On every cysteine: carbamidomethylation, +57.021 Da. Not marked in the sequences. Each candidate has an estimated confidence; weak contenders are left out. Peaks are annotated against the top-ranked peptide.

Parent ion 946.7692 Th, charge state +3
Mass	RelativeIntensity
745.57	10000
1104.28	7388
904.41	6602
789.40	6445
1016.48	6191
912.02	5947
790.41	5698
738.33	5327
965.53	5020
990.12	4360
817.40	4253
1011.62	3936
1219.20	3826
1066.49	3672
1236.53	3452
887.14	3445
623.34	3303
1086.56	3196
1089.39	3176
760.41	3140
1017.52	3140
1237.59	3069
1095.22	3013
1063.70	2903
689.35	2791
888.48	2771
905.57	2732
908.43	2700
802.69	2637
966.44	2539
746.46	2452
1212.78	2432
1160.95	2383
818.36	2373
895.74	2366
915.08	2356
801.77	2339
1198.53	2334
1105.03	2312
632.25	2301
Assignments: y(21)++ at 1104.28, y(6)+ at 738.33, y(9)+ at 965.53, y(10)+ at 1066.49, b(17)++ at 887.14, y(5)+ at 623.34, y(8)+ at 908.43, y(9)+ M+1 at 966.44, y(22)++ at 1160.95, b(12)+ at 1198.53, b(6)+ at 632.25
Peptide matches:
1) TDMGLNPLVEGAEGEQMTGGLDGYVER: 0.90
Modifications: none | Molecular formula: C118H188N32O45S2 | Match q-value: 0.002 | Source protein: Fructose-bisphosphate aldolase (TCDM_01107, V5DRF2) | Protein positions: 118-144 | Species: Trypanosoma cruzi | Neutral mass: 2837.286 Da | Order not shown by the fragments: T1-L5, P7-A12, E13-M17, G20-L21, G23-R27

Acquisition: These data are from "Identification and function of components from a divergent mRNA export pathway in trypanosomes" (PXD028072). Source species: Trypanosoma cruzi Dm28c. Proteins were subjected to digestion with trypsin. Which instrument? LTQ Orbitrap XL ETD. Expect fragment mass errors of up to 0.5 m/z.